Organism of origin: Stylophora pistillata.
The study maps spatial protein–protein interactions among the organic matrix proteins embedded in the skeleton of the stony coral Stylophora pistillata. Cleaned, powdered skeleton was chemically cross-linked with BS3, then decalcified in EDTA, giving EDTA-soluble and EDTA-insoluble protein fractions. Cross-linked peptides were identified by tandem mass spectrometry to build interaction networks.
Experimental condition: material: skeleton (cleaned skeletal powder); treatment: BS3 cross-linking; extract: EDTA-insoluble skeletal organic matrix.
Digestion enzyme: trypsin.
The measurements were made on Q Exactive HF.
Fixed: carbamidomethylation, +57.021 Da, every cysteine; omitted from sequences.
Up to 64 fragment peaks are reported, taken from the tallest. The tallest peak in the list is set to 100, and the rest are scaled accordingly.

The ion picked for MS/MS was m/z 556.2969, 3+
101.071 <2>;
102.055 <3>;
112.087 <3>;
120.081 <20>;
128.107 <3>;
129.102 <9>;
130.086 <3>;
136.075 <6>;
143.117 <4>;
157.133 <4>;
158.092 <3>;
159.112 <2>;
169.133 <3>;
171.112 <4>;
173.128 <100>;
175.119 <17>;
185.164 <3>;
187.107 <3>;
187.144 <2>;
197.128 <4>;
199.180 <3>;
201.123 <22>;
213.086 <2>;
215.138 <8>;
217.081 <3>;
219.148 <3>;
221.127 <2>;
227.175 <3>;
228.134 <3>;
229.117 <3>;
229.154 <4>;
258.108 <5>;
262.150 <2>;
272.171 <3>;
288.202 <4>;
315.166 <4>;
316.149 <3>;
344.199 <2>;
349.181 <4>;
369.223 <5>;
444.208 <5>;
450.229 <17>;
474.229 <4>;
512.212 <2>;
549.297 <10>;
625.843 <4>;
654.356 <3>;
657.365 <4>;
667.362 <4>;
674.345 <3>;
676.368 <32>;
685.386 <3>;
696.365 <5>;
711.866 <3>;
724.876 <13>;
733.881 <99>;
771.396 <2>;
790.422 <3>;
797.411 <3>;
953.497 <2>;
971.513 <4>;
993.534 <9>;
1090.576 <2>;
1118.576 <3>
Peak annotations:
  112.087 R-NH3 immonium
  120.081 F immonium
  158.092 y1-NH3
  169.133 PV-CO internal
  173.128 a2
  175.119 y1
  197.128 PV internal
  201.123 b2
  217.081 DT internal
  229.117 LD internal
  262.150 y2
  316.149 b3
  349.181 y3
  450.229 y4
  474.229 DTTR internal
  549.297 y5
  625.843 y11(2+)
  667.362 y12-H2O(2+)
  674.345 b6
  676.368 y12(2+)
  696.365 y6
  724.876 y13-H2O(2+)
  733.881 y13(2+)
  771.396 b7
  790.422 y14(2+)
  797.411 y7
  953.497 b9-H2O
  971.513 b9
  993.534 y9
  1118.576 b10
Match: SLDTTRPVTFVTSSR
Estimated probability: 99%
Calculated mass: 1665.8686 Da; Error: +0.2 ppm; Explained intensity: 77%; Bonds covered: 13 of 14; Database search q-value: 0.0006; Source protein: Beta-glucuronidase (GUSB, A0A2B4RR75); Protein's organism: Stylophora pistillata; Precursor neutral mass: 1665.869 Da; Order taken from the database: T5-R6